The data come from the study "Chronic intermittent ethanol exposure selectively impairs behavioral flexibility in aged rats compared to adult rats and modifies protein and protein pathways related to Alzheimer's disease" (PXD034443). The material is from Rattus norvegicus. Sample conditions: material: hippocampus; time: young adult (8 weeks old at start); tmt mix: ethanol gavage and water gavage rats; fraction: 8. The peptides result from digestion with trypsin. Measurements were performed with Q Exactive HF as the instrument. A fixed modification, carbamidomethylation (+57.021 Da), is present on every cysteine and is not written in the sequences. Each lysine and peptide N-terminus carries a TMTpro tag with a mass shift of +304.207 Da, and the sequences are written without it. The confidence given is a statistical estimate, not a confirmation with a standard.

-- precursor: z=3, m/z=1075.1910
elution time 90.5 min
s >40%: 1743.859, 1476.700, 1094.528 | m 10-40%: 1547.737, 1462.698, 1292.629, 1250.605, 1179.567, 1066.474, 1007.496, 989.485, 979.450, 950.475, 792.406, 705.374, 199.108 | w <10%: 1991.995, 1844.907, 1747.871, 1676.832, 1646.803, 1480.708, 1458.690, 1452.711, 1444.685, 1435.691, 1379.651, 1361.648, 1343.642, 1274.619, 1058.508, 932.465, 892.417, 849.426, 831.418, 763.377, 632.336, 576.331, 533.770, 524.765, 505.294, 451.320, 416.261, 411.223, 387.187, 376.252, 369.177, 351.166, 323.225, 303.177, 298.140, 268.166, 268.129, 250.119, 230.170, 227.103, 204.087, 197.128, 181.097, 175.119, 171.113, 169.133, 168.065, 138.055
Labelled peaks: 175.119 -> y1, 303.177 -> y3, 416.261 -> y4, 632.336 -> y6, 763.377 -> y7, 892.417 -> y8, 979.450 -> y9, 1066.474 -> y10, 1179.567 -> y11, 1250.605 -> y12, 1476.700 -> y14, 1547.737 -> y15, 1646.803 -> y16, 1743.859 -> y17, 376.252 -> b1, 505.294 -> b2, 576.331 -> b3, 705.374 -> b4, 792.406 -> b5, 849.426 -> b6, 950.475 -> b7, 1007.496 -> b8, 1094.528 -> b9, 1292.629 -> b11, 1379.651 -> b12, 1480.708 -> b13, 1676.832 -> b15, 1747.871 -> b16, 1844.907 -> b17, 1458.690 -> y14-H2O, 831.418 -> b6-H2O, 932.465 -> b7-H2O, 989.485 -> b8-H2O, 1274.619 -> b11-H2O, 1361.648 -> b12-H2O, 1462.698 -> b13-H2O, 1452.711 -> a13, 169.133 -> internal PV-CO, 171.113 -> internal VA, 181.097 -> internal PT-H2O, 197.128 -> internal PV, 199.108 -> internal PT, 227.103 -> internal PE, 268.166 -> internal PVA, 298.140 -> internal APE, 369.177 -> internal APEA, 387.187 -> internal PTST, 411.223 -> internal PEAL
Best match: AEAESGTGSPTSTPVAPEALSSEMSELGAR (firm, 99%)
PTMs: only the fixed ones
Elemental formula: C127[13C]7H220N34[15N]2O53S
Mass error: -0.3 ppm
Explained intensity: 91%
Cleavages seen: 26 of 29
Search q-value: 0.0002
Protein: Calmodulin regulated spectrin-associated protein family, member 3 (Camsap3, A0A8I6AHT4)
Location: 607-636
Species: Rattus norvegicus